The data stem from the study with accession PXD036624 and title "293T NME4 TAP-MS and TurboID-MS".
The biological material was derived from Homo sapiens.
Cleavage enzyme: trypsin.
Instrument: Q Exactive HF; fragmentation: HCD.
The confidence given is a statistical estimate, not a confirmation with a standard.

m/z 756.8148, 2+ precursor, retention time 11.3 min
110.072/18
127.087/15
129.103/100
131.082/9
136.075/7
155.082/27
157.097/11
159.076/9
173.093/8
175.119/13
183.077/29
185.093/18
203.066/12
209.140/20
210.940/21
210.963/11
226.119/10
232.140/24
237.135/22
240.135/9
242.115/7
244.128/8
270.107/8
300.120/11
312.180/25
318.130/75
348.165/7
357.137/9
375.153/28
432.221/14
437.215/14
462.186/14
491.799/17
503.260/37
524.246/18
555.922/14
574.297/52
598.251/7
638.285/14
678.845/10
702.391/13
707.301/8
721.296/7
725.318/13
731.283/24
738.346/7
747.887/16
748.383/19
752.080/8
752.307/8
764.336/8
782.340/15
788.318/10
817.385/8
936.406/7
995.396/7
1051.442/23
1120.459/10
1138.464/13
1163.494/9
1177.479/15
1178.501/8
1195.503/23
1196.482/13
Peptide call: HVEASGGSGPGDSGPSD
Probability correct: 99%
Chemical formula: C59H89N19O28 | Precursor error: +1.7 ppm | Cleavages seen: 10 of 16 | From protein: Zinc finger CCCH domain-containing protein 4 (ZC3H4, Q9UPT8) | Taxon: Homo sapiens
What each peak is:
  318.13 y3
  375.15 y4
  155.08 internal GP
  731.28 y8
  1195.50 b14
  1051.44 b12
  237.14 b2
  209.14 a2
  110.07 immonium H
  524.25 b5
  185.09 internal PS
  1177.48 b14-H2O
  127.09 internal GP-CO
  782.34 b9
  462.19 y5
  638.29 b7
  437.22 b4
  725.32 b8
  1138.46 b13
  203.07 y2-H2O
  157.10 internal PS-CO
  300.12 y3-H2O
  788.32 y9
  1120.46 b13-H2O
  131.08 internal AS-CO
  357.14 y4-H2O
  159.08 internal AS
  270.11 internal PGD
  764.34 b9-H2O
  707.30 b8-H2O
  348.17 b3-H2O
  936.41 b11
  242.12 internal SGP
  598.25 b14 2+